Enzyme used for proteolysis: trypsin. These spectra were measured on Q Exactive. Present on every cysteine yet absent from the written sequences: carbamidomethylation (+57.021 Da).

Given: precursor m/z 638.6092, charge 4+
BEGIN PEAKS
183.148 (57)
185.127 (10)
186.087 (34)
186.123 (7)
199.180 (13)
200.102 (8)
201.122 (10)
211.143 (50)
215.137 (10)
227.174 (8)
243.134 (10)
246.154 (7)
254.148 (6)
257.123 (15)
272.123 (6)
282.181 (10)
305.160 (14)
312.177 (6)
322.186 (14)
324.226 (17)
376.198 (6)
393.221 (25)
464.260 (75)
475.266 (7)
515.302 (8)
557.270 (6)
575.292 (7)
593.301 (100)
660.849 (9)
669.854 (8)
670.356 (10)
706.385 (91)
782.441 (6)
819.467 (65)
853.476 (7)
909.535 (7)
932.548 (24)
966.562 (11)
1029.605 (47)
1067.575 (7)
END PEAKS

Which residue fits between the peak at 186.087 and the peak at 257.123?
The gap is 71.036, which matches alanine (A), residue mass 71.037.

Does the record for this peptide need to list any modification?
No, none to report.

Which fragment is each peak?
322.186 = y(2), 393.221 = y(3), 464.260 = y(4), 593.301 = y(5), 706.385 = y(6), 819.467 = y(7), 932.548 = y(8), 1029.605 = y(9), 515.302 = y(9)++, 186.087 = b(2), 257.123 = b(3), 557.270 = b(6), 669.854 = b(14)++, 305.160 = y(2)-NH3, 376.198 = y(3)-NH3, 575.292 = y(5)-H2O, 660.849 = b(14)-H2O++, 183.148 = int(PI-CO), 185.127 = int(AL), 199.180 = int(LL-CO), 200.102 = int(QA), 201.122 = int(LS), 211.143 = int(PI), 215.137 = int(IE-CO), 227.174 = int(LL), 243.134 = int(IE), 272.123 = int(EAA), 282.181 = int(LAP), 324.226 = int(PLL), 670.356 = b(14)++ iso1

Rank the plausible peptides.
GQAQTAGPIKDLSALAPLLIEAAFR
Match confidence: 99%